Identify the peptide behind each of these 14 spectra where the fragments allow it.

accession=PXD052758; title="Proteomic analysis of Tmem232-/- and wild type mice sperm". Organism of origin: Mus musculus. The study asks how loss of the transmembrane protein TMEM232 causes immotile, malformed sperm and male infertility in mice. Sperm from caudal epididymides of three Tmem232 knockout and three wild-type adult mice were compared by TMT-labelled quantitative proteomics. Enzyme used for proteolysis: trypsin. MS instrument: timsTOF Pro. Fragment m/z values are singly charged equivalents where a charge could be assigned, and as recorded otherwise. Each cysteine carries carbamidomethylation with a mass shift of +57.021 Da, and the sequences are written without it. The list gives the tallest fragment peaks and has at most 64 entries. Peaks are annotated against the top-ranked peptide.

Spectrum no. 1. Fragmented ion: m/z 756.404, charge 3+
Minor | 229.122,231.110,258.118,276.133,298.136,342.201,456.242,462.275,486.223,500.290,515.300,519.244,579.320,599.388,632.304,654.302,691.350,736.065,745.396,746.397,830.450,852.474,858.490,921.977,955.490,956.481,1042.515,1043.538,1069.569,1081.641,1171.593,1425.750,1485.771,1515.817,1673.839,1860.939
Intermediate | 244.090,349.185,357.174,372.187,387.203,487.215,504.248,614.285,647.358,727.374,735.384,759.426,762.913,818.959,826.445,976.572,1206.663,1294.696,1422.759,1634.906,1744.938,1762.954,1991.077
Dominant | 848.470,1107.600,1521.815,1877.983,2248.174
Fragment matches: 244.090 = internal DQ | 276.133 = b2 | 342.201 = internal LVE | 349.185 = y3 | 357.174 = internal IDQ | 372.187 = b3-NH3 | 387.203 = internal LCL | 456.242 = internal DQLV | 462.275 = y4 | 487.215 = b4-NH3 | 500.290 = internal LCLI | 504.248 = b4 | 515.300 = internal KLCL | 614.285 = b5-H2O | 632.304 = b5 | 647.358 = y11^2+ | 727.374 = b6-H2O | 735.384 = y6 | 745.396 = b6 | 746.397 = b6 isotope | 826.445 = b7-H2O | 848.470 = y7 | 955.490 = b8-H2O | 956.481 = b8-NH3 | 976.572 = y8 | 1042.515 = b9-H2O | 1069.569 = y18^2+ | 1107.600 = y9 | 1206.663 = y10 | 1422.759 = y12 | 1521.815 = y13 | 1634.906 = y14 | 1673.839 = b14-H2O | 1744.938 = y15-H2O | 1762.954 = y15 | 1860.939 = y16-NH3 | 1877.983 = y16 | 1991.077 = y17
Candidates, best first: {"QFIDQLVESVMKLCLIMAK selected as M+1": 0.99}

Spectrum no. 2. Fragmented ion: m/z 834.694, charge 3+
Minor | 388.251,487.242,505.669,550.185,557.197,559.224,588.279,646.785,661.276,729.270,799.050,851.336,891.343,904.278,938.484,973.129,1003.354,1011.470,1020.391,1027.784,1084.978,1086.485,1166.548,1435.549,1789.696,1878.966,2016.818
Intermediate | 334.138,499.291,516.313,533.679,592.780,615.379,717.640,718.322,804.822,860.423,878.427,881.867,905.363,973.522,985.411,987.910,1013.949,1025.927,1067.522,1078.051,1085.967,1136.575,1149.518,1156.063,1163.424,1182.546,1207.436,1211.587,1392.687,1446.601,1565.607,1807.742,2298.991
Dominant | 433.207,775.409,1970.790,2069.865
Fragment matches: 334.138 = b3 | 388.251 = y3 | 433.207 = b4 | 499.291 = y4-NH3 | 516.313 = y4 | 615.379 = y5 | 775.409 = y6 | 938.484 = y7 | 1067.522 = y8 | 1084.978 = y17^2+ | 1149.518 = y18^2+ | 1182.546 = y9 | 1392.687 = y11 | 1435.549 = b12 | 1807.742 = y14 | 1970.790 = y15 | 2069.865 = y16
Candidates, best first: {"GFEVVYM[Oxidation]TEPIDEYCVQQLK with a calcium ion in place of two protons (+37.947 Da); the site is not settled": 0.85, "anything else": 0.15}

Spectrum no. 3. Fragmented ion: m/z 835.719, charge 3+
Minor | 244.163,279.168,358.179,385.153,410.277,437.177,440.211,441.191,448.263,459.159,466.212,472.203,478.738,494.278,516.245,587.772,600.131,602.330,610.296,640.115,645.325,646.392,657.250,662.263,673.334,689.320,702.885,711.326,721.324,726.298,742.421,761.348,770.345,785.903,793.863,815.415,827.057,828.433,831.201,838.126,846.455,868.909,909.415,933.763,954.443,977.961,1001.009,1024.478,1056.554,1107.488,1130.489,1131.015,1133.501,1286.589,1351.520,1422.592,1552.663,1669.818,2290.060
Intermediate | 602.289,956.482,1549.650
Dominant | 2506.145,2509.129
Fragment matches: 478.738 = y10^2+ | 602.289 = y6 | 657.250 = b5 | 689.320 = y7 | 770.345 = b6 | 956.482 = y10 | 1130.489 = b21^2+ | 1351.520 = b11 | 1549.650 = b13
Candidates, best first: {"FNEEHIPDSPFVVPVASPSGDAR and a potassium ion in place of a proton (+37.956 Da), position not fixed by the fragments": 0.40, "anything else": 0.60}

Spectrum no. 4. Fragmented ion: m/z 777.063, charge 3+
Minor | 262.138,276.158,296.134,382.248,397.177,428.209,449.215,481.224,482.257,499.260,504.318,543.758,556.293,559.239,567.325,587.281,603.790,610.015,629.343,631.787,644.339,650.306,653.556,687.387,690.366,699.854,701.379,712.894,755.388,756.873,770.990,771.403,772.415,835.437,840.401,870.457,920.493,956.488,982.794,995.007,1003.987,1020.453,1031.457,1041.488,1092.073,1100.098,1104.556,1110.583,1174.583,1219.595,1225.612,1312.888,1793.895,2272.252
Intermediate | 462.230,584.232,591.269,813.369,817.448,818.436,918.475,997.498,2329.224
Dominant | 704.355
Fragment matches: 462.230 = y4 | 499.260 = b9^2+ | 584.232 = internal PENQD | 591.269 = y5 | 704.355 = y6 | 756.873 = b13^2+ | 817.448 = y7 | 918.475 = y8 | 997.498 = b9 | 1104.556 = y9 | 1110.583 = b10 | 1219.595 = y10 | 1225.612 = b11
Candidates, best first: {"ALTKPENQDIDWTLLEGETR": 0.90}

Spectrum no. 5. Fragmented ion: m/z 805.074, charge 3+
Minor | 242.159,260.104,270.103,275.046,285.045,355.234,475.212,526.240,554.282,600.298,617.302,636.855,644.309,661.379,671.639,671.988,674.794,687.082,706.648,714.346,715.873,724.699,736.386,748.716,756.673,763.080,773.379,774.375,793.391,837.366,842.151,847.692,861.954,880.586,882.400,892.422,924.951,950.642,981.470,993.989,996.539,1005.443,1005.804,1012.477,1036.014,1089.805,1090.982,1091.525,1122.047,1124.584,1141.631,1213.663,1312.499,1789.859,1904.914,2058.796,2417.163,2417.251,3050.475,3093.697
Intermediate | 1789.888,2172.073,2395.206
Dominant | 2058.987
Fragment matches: 355.234 = b3 | 714.346 = b13^2+ | 715.873 = y13^2+ | 724.699 = y20^3+ | 773.379 = y14^2+ | 981.470 = y18^2+ | 1789.888 = y16 | 1904.914 = y17 | 2058.987 = y19 | 2172.073 = y20
Candidates, best first: {"QILPGDPFDNSSRPSQVVAETR": 0.90}

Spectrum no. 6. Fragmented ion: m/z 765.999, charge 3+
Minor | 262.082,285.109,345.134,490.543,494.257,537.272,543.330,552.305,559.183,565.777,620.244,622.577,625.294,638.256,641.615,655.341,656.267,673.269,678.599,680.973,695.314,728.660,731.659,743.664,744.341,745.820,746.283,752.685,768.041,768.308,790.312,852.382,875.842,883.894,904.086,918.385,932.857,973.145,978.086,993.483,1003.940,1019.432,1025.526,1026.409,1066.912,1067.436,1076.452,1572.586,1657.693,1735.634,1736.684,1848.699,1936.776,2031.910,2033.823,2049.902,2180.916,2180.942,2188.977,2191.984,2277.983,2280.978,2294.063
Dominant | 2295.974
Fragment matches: 852.382 = y15-NH3^2+ | 993.483 = y9 | 1572.586 = b15 | 1735.634 = b16 | 2180.942 = y20 | 2295.974 = precursor
Candidates, best first: {"DGSCGVAYVVQEPGDYEVSVK, carrying a calcium ion in place of two protons (+37.947 Da) at an undetermined site": 0.30, "AYKCDTQSSCWEKDATAFK": 0.05, "anything else": 0.65}

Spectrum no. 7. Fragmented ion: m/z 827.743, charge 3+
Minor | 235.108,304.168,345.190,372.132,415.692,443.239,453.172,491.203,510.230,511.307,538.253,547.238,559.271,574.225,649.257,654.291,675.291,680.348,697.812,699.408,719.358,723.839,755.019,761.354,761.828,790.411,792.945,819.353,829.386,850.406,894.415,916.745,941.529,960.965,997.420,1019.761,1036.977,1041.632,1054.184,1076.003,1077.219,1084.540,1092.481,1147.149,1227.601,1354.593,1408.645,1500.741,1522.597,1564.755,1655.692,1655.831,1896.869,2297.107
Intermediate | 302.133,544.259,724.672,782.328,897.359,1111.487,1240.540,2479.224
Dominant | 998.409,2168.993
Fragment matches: none made
Candidates, best first: unidentified

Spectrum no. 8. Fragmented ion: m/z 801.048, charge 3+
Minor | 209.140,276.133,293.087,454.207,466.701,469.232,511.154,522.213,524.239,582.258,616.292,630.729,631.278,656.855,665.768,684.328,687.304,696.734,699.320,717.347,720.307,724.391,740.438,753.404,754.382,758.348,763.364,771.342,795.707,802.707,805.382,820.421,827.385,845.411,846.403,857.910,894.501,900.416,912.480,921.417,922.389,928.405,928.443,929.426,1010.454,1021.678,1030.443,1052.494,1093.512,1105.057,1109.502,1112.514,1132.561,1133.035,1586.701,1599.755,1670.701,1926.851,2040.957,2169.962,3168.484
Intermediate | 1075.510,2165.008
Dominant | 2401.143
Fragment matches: none made
Candidates, best first: no peptide assigned

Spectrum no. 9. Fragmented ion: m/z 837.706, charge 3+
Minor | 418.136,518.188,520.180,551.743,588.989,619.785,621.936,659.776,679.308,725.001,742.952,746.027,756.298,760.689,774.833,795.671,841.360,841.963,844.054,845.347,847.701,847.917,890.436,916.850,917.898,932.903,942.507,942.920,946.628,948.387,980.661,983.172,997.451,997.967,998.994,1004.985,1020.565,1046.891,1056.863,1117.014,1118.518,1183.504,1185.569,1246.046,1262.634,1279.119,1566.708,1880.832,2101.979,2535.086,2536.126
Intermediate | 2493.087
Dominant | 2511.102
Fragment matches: 518.188 = b4 | 619.785 = y10^2+ | 841.360 = y14^2+ | 917.898 = b16^2+ | 997.451 = y17^2+ | 1118.518 = y19^2+ | 1566.708 = y13 | 1880.832 = y16 | 2511.102 = precursor
Candidates, best first: {"CDLEIQAN[Deamidated]GRDHHTADLCQEK": 0.80, "anything else": 0.20}

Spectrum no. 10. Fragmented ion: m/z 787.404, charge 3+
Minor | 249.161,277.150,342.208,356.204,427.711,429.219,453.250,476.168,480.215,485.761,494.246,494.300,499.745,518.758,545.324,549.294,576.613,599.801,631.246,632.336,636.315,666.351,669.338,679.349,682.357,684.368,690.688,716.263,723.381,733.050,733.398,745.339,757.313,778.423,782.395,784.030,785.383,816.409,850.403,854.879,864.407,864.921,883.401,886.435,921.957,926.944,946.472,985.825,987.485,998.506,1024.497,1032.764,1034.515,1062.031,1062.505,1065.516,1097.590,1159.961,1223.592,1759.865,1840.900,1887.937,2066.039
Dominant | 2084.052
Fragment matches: none made
Candidates, best first: none found

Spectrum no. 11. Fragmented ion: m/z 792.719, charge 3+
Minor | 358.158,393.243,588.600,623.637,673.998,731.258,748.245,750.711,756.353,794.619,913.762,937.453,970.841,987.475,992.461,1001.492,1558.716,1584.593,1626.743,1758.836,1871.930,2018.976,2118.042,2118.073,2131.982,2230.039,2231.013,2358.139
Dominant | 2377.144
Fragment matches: 358.158 = b3 | 393.243 = y3 | 1001.492 = y18-NH3^2+ | 1558.716 = y14 | 1758.836 = y16 | 1871.930 = y17 | 2018.976 = y18 | 2118.073 = y19 | 2230.039 = b20
Candidates, best first: {"EEVFLSIPCVLGQSGITDFVK with a calcium ion in place of two protons (+37.947 Da); the site is not settled": 0.40, "anything else": 0.60}

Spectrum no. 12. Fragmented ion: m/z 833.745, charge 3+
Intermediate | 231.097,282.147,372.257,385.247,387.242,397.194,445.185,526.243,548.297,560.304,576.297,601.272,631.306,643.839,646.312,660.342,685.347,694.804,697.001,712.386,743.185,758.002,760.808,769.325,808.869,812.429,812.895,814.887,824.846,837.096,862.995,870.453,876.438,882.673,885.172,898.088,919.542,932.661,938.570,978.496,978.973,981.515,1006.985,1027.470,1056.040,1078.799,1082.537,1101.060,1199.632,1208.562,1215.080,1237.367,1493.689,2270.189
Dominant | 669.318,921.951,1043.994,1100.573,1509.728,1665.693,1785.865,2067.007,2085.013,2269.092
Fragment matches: 231.097 = b2 | 372.257 = y3 | 526.243 = b5-H2O | 669.318 = y10^2+ | 921.951 = y15^2+ | 978.496 = y16^2+ | 1509.728 = y12 | 1785.865 = y14 | 2067.007 = y17-H2O | 2085.013 = y17
Candidates, best first: {"ETAIELGYLTAEQFDEW[Dioxidation]VKPK": 0.35, "anything else": 0.65}

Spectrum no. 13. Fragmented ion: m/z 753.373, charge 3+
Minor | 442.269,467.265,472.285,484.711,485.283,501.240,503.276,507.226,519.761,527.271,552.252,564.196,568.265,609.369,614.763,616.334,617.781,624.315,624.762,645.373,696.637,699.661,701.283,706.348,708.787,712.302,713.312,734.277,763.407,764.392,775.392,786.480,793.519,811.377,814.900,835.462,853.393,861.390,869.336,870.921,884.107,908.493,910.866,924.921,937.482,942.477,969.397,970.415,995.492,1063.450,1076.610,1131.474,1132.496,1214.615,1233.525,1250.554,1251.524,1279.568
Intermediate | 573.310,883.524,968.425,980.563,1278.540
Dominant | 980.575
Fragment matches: 442.269 = y8^2+ | 484.711 = b8^2+ | 503.276 = y4 | 786.480 = y7 | 853.393 = b7 | 883.524 = y8 | 968.425 = b8 | 980.575 = y9 | 1131.474 = b9 | 1250.554 = a10 | 1278.540 = b10
Candidates, best first: {"SEAEHWLDYFPPLAVQDLK": 0.90}

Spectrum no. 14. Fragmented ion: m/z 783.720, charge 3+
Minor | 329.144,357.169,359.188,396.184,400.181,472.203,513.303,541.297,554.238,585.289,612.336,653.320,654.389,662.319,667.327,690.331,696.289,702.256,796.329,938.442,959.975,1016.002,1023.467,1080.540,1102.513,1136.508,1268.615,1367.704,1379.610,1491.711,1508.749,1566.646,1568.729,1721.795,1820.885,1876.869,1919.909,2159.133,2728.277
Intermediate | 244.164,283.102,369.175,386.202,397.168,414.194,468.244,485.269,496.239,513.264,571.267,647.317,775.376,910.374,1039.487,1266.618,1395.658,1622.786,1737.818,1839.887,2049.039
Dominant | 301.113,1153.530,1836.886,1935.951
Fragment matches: 244.164 = y2 | 283.102 = b3-H2O | 301.113 = b3 | 329.144 = internal VDN | 359.188 = y3 | 386.202 = a4 | 396.184 = b4-H2O | 397.168 = b4-NH3 | 414.194 = b4 | 472.203 = internal DNLE | 485.269 = a5 | 496.239 = b5-NH3 | 513.264 = b5 | 612.336 = b6 | 647.317 = y5 | 775.376 = y6 | 938.442 = y7 | 959.975 = y16-NH3^2+ | 1016.002 = y17-H2O^2+ | 1039.487 = y8 | 1080.540 = y18-NH3^2+ | 1136.508 = y9-NH3 | 1153.530 = y9 | 1266.618 = y10 | 1395.658 = y11 | 1491.711 = y12-NH3 | 1508.749 = y12 | 1622.786 = y13 | 1737.818 = y14 | 1836.886 = y15 | 1935.951 = y16 | 2049.039 = y17
Candidates, best first: {"N[Deamidated]GQLVVDNLEINTYQCKDPK": 0.55, "NGQ[Deamidated]LVVDNLEINTYQCKDPK": 0.40}